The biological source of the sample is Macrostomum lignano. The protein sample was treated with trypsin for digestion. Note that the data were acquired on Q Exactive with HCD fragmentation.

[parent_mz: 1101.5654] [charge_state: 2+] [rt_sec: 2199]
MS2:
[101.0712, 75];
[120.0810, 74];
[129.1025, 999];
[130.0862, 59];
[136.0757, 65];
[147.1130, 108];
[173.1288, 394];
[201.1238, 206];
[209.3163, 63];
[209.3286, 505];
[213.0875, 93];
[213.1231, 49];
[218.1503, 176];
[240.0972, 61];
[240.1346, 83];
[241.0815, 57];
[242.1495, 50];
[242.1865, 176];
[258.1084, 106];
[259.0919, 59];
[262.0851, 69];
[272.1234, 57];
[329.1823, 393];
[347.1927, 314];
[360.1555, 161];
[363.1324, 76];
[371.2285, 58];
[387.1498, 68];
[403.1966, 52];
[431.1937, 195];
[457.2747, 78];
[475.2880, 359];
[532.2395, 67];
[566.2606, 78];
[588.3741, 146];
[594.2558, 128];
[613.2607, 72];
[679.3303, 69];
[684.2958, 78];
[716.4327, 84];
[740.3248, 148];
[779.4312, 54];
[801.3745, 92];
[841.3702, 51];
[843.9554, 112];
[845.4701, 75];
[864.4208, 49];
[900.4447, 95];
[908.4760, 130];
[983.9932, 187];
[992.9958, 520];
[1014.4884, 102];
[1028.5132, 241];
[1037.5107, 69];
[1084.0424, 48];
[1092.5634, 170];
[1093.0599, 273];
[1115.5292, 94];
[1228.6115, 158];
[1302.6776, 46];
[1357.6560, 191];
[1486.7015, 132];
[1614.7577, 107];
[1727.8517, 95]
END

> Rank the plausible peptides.
SIADEERVNTLEEQLKEAK
Est. probability: 99%

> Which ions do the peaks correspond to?
147.1130	y1 +K
218.1503	y2 +A
347.1927	y3 +E
475.2880	y4 +K
588.3741	y5 +L
716.4327	y6 +Q
845.4701	y7 +E
1302.6776	y11
779.4312	y13++ +RV
843.9554	y14++ +E
908.4760	y15++ +E
201.1238	b2 +SI
801.3745	b7
900.4447	b8 +V
1014.4884	b9 +N
1115.5292	b10 +T
1228.6115	b11 +L
1357.6560	b12 +E
679.3303	b12++
1486.7015	b13 +E
1614.7577	b14 +Q
1727.8517	b15 +L
864.4208	b15++
992.9958	b17++ +KE
1028.5132	b18++ +A
129.1025	y1-H2O
130.0862	y1-NH3
329.1823	y3-H2O
457.2747	y4-H2O
983.9932	b17-H2O++
173.1288	a2
1092.5634	parent-H2O++
1093.0599	parent-NH3++
240.0972	int. EQ-H2O
241.0815	int. EE-H2O
242.1495	int. QL
242.1865	int. LK
258.1084	int. EQ
259.0919	int. EE
371.2285	int. LKE
387.1498	int. EEQ
101.0712	imm(Q)

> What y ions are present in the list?
y1, y2, y3, y4, y5, y6, y7, y11, y13, y14 and y15.

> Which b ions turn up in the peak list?
b2, b7, b8, b9, b10, b11, b12, b13, b14, b15, b17 and b18.

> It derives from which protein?
Tropomyosin (A0A1I8HY95), residues 170 to 188; number of other genes with the same peptide: 3.